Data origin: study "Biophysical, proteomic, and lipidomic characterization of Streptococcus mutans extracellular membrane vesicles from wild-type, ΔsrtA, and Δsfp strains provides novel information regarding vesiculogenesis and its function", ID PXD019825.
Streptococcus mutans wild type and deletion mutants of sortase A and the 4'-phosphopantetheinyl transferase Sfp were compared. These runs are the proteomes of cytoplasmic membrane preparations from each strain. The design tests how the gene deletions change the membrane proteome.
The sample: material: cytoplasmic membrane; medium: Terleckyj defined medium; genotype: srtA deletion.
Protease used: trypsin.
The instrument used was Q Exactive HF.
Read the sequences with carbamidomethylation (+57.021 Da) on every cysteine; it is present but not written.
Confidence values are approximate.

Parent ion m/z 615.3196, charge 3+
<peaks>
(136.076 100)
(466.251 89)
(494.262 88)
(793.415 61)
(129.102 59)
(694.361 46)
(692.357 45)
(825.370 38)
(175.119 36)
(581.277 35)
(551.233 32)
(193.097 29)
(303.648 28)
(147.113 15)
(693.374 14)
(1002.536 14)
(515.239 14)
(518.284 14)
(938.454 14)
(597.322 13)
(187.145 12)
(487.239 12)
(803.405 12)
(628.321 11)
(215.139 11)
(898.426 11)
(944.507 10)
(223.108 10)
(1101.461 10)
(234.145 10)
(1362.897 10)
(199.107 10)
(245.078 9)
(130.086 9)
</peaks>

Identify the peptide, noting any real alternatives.
FYKEADAIITPTPYSK
Chance of being right: 99%

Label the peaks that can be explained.
y1 at 147.113 | y2 at 234.145 | y3++ at 199.107 | y4 at 494.262 | y6 at 692.357 | y7 at 793.415 | b7 at 825.370 | b8 at 938.454 | y1-H2O at 129.102 | y1-NH3 at 130.086 | y9-NH3 at 1002.536 | y13-H2O++ at 694.361 | internal-IT-CO at 187.145 | internal-IT at 215.139 | immonium Y at 136.076

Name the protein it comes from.
Glycosyltransferase (IGS65_000790, A0AAX1K2N6), residues 102 to 117.

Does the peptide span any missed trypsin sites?
The number of missed sites is 1: after K3.

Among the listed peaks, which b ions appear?
b7 and b8.

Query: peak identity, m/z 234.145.
You are looking at y2 at m/z 234.145, which corresponds to the last 2 residues (SK), charge 1+.